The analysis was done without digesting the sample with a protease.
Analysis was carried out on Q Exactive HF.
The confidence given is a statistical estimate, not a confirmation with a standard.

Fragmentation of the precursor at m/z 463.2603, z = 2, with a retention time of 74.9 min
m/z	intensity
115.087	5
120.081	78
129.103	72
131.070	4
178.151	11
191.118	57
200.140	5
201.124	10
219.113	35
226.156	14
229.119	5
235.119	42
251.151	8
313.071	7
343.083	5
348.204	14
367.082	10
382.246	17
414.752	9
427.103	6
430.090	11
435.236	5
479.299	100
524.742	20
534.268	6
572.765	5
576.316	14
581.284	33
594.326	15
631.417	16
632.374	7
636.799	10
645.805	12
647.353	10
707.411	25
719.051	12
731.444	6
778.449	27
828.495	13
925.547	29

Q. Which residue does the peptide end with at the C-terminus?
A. L/I (leucine or isoleucine).

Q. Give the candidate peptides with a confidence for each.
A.
* FAIDPHLL 0.99

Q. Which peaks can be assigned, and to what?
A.
m/z 120.081: F immonium
m/z 191.118: a2
m/z 201.124: int(ID-CO)
m/z 219.113: b2
m/z 229.119: int(ID)
m/z 235.119: int(PH)
m/z 251.151: int(HL)
m/z 348.204: int(PHL)
m/z 382.246: y3
m/z 479.299: y4
m/z 576.316: y5-H2O
m/z 594.326: y5
m/z 707.411: y6
m/z 778.449: y7

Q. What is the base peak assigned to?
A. That peak, m/z 479.299, is y4: the last 4 residues (PHLL), charge 1+.